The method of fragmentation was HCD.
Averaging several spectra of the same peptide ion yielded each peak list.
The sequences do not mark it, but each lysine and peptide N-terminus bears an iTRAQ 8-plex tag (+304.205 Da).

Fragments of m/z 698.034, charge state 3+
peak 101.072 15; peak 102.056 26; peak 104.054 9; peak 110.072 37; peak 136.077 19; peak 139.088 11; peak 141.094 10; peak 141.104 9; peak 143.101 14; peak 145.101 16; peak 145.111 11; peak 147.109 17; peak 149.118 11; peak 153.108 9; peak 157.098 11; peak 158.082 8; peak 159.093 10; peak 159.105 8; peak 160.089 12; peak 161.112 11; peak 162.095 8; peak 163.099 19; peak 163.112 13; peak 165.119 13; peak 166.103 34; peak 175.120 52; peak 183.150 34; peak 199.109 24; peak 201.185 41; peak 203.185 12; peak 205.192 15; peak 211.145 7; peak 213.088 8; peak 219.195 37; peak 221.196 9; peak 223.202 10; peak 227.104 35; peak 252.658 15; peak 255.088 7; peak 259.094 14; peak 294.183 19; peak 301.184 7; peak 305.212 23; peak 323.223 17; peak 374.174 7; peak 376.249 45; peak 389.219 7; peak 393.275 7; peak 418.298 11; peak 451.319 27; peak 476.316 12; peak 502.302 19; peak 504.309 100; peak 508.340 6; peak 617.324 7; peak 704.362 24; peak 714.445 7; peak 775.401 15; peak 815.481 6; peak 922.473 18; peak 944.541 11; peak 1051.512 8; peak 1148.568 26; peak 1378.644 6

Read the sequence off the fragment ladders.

The uncharged mass of the precursor at m/z 698.034 (3+) is 2091.080 Da.

y ions in order from the C-terminus, measured from water plus a proton (19.018):
y1 175.120: +156.102 = R
y3 389.219: +214.099 = a gap consistent with D + V
y4 502.302: +113.083 = L/I
y5 617.324: +115.022 = D
y6 704.362: +87.038 = S
y7 775.401: +71.039 = A
y8 922.473: +147.072 = F
y9 1051.512: +129.039 = E
y10 1148.568: +97.056 = P
y12 1378.644: +230.076 = a gap consistent with E + T
Beyond the last y ion, up to the whole peptide (MH+): 713.44 = residues left unassigned

b series (read from the N-terminus; start 1.007, a proton):
b1 376.249: +375.242 = A with the terminal +304.21
b2 504.309: +128.060 = Q
b4 714.445: +210.136 = a gap consistent with L/I + P
b5 815.481: +101.036 = T
b6 944.541: +129.060 = E

These steps get as far as AQ[210.136 Da]TEPEFASDL[214.099 Da]R, leaving the gaps open. Any L could be I.

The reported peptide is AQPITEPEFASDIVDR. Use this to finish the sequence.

210.136: PI, 210.137 by calculation
214.099: VD, 214.095 by calculation
Peptide mass: 2091.079 Da (calculated).

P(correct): 0.99
Identified fragments: 504.309: b2 | 175.120: y1 | 376.249: b1 | 1148.568: y10 | 102.056: immonium E | 704.362: y6 | 305.212: tag ion | 502.302: y4 | 922.473: y8 | 775.401: y7 | 101.072: immonium Q | 476.316: a2 | 944.541: b6 | 1051.512: y9 | 374.174: internal-PEF | 714.445: b4 | 389.219: y3 | 617.324: y5 | 815.481: b5 | 1378.644: y12